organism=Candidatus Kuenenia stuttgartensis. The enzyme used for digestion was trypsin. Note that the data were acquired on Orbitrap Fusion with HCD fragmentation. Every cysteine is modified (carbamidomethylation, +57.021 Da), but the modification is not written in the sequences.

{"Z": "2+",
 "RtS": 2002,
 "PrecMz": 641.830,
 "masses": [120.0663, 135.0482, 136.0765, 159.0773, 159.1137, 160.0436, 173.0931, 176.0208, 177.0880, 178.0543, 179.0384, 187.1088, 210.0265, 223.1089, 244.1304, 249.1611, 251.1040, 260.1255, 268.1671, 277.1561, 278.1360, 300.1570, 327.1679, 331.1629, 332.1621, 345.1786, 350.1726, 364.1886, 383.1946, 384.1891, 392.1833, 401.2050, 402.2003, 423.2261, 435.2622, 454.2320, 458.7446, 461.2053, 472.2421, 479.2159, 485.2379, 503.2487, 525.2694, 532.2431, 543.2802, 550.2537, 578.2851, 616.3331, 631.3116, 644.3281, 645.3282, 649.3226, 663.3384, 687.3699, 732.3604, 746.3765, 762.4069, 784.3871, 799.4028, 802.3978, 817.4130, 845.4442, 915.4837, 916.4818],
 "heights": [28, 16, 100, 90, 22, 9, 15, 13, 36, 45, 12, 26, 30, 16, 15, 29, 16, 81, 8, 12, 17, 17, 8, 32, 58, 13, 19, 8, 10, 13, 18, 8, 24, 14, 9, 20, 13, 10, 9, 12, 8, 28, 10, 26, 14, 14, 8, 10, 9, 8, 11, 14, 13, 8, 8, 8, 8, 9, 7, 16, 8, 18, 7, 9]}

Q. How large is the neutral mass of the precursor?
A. 1281.645 Da, where the mass equals 2 times (m/z − 1.00728).

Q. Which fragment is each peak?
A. y1 (120.0663), y2 (177.0880), y3 (278.1360), b2 (187.1088), b3 (350.1726), b5 (578.2851), b6 (649.3226), b7 (762.4069), y2-H2O (159.0773), y3-H2O (260.1255), y4-H2O (331.1629), y5-H2O (402.2003), y6-H2O (503.2487), y7-H2O (616.3331), y8-H2O (687.3699), y9-H2O (802.3978), y10-H2O (915.4837), b3-H2O (332.1621), b6-H2O (631.3116), b8-H2O (845.4442), b9-H2O (916.4818), a2 (159.1137), internal TA (173.0931), internal SY-CO (223.1089), internal TAA (244.1304), internal YL-CO (249.1611), internal SY (251.1040), internal YL (277.1561), internal LDA (300.1570), internal TAAT (345.1786), internal SYL (364.1886), internal YLD (392.1833), internal DALT (401.2050), internal SYLD (479.2159), immonium Y (136.0765)

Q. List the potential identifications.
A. VSYLDALTAATGT
Certainty: secure

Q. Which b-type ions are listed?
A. b2, b3, b5, b6 and b7.

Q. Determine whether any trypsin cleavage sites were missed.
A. Count: 0.

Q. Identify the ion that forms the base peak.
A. The peak at m/z 136.0765 is immonium Y: the immonium ion of tyrosine.

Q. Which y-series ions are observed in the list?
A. y1, y2 and y3.